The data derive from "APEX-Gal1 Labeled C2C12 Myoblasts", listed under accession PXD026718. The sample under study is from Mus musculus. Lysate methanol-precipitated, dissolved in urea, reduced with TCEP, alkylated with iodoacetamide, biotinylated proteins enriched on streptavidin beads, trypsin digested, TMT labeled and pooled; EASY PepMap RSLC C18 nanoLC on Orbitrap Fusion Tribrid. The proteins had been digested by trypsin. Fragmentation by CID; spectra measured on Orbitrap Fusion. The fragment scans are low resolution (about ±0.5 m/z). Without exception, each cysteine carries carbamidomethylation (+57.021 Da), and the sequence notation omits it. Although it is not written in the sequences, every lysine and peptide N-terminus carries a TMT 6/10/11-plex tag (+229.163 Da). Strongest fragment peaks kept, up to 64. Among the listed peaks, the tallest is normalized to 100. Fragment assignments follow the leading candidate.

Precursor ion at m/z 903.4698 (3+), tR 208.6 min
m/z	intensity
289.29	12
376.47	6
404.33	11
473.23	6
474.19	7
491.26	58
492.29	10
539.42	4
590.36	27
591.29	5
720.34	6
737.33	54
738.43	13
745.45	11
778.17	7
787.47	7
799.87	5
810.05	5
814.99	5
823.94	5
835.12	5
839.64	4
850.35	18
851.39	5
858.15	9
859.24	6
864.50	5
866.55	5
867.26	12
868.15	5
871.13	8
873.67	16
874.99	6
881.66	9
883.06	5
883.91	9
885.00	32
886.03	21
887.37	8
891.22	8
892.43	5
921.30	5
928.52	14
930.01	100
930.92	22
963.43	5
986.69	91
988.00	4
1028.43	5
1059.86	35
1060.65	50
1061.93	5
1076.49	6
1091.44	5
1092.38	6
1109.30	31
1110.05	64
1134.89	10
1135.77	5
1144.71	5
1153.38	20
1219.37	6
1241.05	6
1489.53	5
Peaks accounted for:
ion	m/z
y2	289.29
y3	404.33
y4	491.26
y5	590.36
y6	737.33
y7	850.35
y8	963.43
y9	1091.44
y15++	891.22
b6	928.52
b11++	745.45
b13++	873.67
b14++	930.01
b15++	986.69
b16++	1059.86
b17++	1110.05
b18++	1153.38
y4-H2O	473.23
y4-NH3	474.19
y6-NH3	720.34
b13-H2O++	864.50
a5	787.47
y4 13C	492.29
y5 13C	591.29
y6 13C	738.43
y7 13C	851.39
Shortlist:
1. ILDDEIFEGDIQQLLFVSDNR 0.99
Error: -1.2 ppm
Bonds covered: 10 of 20
From protein: Collagen alpha-1(V) chain (Col5a1, O88207)
Species: Mus musculus